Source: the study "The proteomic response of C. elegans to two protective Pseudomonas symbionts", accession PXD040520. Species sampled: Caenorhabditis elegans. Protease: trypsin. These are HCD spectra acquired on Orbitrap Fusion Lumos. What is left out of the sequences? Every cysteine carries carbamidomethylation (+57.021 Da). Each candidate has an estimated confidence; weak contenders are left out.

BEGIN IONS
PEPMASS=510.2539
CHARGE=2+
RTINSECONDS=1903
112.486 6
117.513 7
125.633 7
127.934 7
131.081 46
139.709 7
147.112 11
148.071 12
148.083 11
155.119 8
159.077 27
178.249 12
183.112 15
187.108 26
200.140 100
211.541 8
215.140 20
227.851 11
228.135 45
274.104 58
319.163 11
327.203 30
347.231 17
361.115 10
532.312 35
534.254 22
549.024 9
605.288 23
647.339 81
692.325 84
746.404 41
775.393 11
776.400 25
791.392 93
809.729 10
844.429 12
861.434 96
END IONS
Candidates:
- SADVDGQSIK (prob. 99%)
Mods: none | Monoisotopic mass: 1018.4931 Da | Intensity explained: 39% | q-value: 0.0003 | Source protein: Fibronectin type-III domain-containing protein (let-805, Q9UB28) | Position in protein: 445-454
Assigned peaks: 131.08 [a2] | 147.11 [y1] | 159.08 [b2] | 274.10 [b3] | 347.23 [y3] | 532.31 [y5] | 647.34 [y6] | 746.40 [y7] | 861.43 [y8]